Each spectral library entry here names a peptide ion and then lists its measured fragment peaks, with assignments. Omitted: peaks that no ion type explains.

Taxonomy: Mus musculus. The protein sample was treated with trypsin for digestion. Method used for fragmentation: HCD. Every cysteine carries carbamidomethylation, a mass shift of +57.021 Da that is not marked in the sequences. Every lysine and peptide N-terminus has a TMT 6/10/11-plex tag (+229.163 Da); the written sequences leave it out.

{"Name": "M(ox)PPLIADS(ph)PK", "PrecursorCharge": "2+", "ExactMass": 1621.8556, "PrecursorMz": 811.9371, "ms2": [[230.171, 883, "tag ion"], [308.198, 101, "PPL internal"], [376.277, 203, "y1"], [377.207, 327, "b1"], [410.262, 35, "b2-CH4SO"], [421.282, 103, "PPLI internal"], [473.330, 1000, "y2"], [526.323, 35, "y8-H3PO4²⁺"], [542.352, 148, "y3-H3PO4"], [574.849, 281, "y9-H3PO4²⁺"], [607.347, 108, "PPLIAD internal"], [620.398, 151, "b4-CH4SO"], [657.380, 130, "y4-H3PO4"], [728.415, 142, "y5-H3PO4"], [733.484, 117, "b5-CH4SO"], [762.940, 130, "precursor-H3PO4²⁺"], [841.499, 94, "y6-H3PO4"], [919.542, 134, "b7-CH4SO"], [1051.634, 101, "y8-H3PO4"], [1148.692, 233, "y9-H3PO4"]]}
Conf.: confident

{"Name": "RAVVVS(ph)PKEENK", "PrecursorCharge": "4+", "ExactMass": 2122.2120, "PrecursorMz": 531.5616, "ms2": [[229.158, 115, "b2²⁺"], [230.171, 1000, "tag ion"], [278.693, 118, "b3²⁺"], [328.227, 64, "b4²⁺"], [376.277, 272, "y1"], [377.762, 127, "b5²⁺"], [412.272, 632, "b6-H3PO4²⁺"], [440.283, 130, "b2-NH3"], [490.321, 135, "y2"], [539.353, 279, "b3-NH3"], [553.336, 70, "y5²⁺"], [601.861, 259, "y6²⁺"], [619.361, 134, "y3"], [638.420, 162, "b4-NH3"], [655.447, 142, "b4"], [730.392, 105, "y4-H2O"], [748.405, 135, "y4"]]}
Conf.: confident

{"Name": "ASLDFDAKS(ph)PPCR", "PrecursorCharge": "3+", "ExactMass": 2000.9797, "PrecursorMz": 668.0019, "ms2": [[112.088, 95, "immonium R-NH3"], [120.081, 230, "immonium F"], [175.120, 275, "y1"], [230.171, 1000, "tag ion"], [273.213, 241, "a1"], [301.208, 178, "b1"], [388.240, 167, "b2"], [415.177, 102, "y3-NH3"], [473.330, 116, "a3"], [501.326, 116, "b3"], [512.231, 151, "y4-NH3"], [513.792, 166, "y7-H3PO4²⁺"], [529.257, 772, "y4"], [616.352, 503, "b4"], [688.385, 140, "b9-H3PO4²⁺"], [878.447, 352, "b6"]]}
Conf.: confident